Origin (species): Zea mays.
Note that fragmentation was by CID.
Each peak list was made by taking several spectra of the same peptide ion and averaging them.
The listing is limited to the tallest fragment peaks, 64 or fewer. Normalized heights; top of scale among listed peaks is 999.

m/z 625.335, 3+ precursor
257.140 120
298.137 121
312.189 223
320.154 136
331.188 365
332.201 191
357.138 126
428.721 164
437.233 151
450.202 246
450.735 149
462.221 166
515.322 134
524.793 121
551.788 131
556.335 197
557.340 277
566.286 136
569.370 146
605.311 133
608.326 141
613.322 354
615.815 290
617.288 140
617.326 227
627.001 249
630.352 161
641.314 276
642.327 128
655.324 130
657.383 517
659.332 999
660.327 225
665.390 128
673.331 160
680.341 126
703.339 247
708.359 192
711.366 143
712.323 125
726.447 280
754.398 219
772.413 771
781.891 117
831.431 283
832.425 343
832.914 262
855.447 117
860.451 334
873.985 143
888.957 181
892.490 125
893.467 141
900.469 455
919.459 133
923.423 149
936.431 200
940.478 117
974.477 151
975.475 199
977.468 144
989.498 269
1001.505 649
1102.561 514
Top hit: PLTFAEITTQDTPKPSK - very high
PTMs: none | Chemical formula: C84H136N20O28 | Monoisotopic mass: 1872.9833 Da | Explained intensity: 50% | Stretches of unproven order: A5-E6, P13-K14, P15-K17
Peak labels: 312.189 b3, 320.154 internal TFA, 331.188 y3, 450.735 y8^2, 551.788 y10^2, 556.335 y5, 608.326 y11^2, 641.314 b6-H2O, 642.327 b6-H2O isotope, 657.383 y6, 659.332 b6, 660.327 b6 isotope, 708.359 y13^2, 754.398 b7-H2O, 772.413 b7, 781.891 y14^2, 832.425 y15^2, 832.914 y15^2 isotope, 855.447 b8-H2O, 888.957 y16^2, 900.469 y8, 1001.505 y9, 1102.561 b10